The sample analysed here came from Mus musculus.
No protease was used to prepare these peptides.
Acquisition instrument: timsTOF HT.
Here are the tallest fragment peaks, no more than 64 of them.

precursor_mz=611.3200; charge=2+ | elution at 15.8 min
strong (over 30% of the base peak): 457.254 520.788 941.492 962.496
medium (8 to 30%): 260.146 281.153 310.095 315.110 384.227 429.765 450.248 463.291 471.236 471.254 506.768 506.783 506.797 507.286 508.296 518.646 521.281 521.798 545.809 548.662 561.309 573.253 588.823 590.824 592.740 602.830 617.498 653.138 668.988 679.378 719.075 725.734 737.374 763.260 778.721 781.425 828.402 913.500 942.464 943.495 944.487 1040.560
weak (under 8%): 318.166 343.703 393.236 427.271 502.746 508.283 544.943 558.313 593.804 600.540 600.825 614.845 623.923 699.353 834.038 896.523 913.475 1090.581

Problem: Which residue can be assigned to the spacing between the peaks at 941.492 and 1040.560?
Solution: The separation is 99.068, consistent with valine (V) at residue mass 99.068.

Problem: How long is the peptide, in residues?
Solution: Number of residues: 10.

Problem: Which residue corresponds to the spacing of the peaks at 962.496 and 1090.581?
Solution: The peaks are 128.085 apart, matching lysine (K) with residue mass 128.095.

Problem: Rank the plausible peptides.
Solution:
* MKGPREEIVY 0.99

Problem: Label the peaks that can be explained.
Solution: 281.153 (y2+), 962.496 (y8+), 1090.581 (y9+), 260.146 (b2+), 699.353 (b6+), 828.402 (b7+), 941.492 (b8+), 471.254 (b8++), 1040.560 (b9+), 520.788 (b9++), 944.487 (y8-H2O+), 913.500 (a8+)

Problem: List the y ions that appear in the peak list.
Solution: y2, y8 and y9.